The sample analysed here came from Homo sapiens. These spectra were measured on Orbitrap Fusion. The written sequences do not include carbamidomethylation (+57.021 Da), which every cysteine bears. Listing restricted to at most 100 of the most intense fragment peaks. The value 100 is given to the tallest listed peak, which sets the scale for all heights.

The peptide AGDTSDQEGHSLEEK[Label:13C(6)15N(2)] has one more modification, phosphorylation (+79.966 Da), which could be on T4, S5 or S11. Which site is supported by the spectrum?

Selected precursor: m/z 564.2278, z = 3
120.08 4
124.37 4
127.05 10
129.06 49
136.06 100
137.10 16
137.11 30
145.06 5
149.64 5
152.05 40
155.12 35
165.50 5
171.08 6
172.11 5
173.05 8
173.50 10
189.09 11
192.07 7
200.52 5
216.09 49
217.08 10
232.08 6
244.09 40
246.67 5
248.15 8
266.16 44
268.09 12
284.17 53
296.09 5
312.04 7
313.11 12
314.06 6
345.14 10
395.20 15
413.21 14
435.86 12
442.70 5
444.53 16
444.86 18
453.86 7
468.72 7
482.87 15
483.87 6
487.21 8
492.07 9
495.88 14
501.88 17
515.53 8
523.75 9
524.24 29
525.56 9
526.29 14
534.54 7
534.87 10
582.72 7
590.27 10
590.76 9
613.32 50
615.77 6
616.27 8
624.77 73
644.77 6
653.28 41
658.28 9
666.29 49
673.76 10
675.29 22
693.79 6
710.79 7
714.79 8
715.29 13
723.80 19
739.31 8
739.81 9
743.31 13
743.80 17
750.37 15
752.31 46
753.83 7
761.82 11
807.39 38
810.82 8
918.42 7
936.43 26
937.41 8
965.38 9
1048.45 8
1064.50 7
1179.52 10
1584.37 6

The site that agrees with b4 at 345.14 and y11^2+ at 673.76 is S5 and not T4. Localization to S5 is in line with y5 at 613.32, y7 at 807.39 and y8 at 936.43; localization to S11 is not. The modified residue is S5: AGDTS[Phospho]DQEGHSLEEK[Label:13C(6)15N(2)].

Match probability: 99%
Fragment assignments: 624.77 y11-H3PO4^2+ | 284.17 y2 | 613.32 y5 | 129.06 b2 | 266.16 y2-H2O | 244.09 b3 | 807.39 y7 | 155.12 y1 | 137.11 y1-H2O | 524.24 y9-NH3^2+ | 936.43 y8 | 675.29 y12-H3PO4^2+ | 750.37 y6 | 395.20 y3-H2O | 526.29 y4 | 413.21 y3 | 715.29 y12-H2O^2+ | 189.09 DT-CO internal | 345.14 b4 | 590.27 y10^2+ | 673.76 y11^2+ | 1179.52 y10 | 217.08 DT internal | 590.76 y10^2+ iso1 | 523.75 y9-H2O^2+ | 173.05 GD internal | 918.42 y8-H2O | 468.72 y8^2+ | 1064.50 y9 | 145.06 GD-CO internal